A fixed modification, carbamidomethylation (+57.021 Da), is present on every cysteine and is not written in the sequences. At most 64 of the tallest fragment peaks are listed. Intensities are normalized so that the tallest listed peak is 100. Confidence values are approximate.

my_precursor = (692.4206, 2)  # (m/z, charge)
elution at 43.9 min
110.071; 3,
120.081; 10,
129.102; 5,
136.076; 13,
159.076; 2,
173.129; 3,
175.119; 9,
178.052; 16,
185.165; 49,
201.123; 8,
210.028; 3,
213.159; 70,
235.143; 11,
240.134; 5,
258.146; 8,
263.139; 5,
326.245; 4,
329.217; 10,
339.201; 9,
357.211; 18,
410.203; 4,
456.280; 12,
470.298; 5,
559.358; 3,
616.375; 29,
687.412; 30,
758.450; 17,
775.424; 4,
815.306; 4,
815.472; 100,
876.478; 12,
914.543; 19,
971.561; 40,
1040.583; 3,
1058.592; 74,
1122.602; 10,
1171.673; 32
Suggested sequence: IVISGVGAAGSAIIR (0.99)
Formula: C61H110N18O18
Monoisotopic mass: 1382.8245 Da
Precursor mass error: +1.5 ppm
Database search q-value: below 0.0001
Source protein: Malic enzyme (RAM_43745, A0A9R0UDR4)
Organism: Amycolatopsis mediterranei
Precursor neutral mass: 1382.827 Da
Ions assigned:
159.076,internal-SA
173.129,internal-IS-CO
175.119,y(1)
185.165,a(2)
201.123,internal-IS
213.159,b(2)
240.134,internal-ISG-H2O
258.146,internal-ISG
326.245,b(3)
357.211,internal-VISG
470.298,b(5)
559.358,y(5)
616.375,y(6)
687.412,y(7)
758.450,y(8)
815.472,y(9)
914.543,y(10)
971.561,y(11)
1040.583,y(12)-H2O
1058.592,y(12)
1171.673,y(13)

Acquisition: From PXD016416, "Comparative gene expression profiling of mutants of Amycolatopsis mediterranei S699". The sample analysed here came from Amycolatopsis mediterranei S699. Conditions of this sample: material: cells. Protein digestion was performed with trypsin. The mass spectrometer used for acquisition was Q Exactive.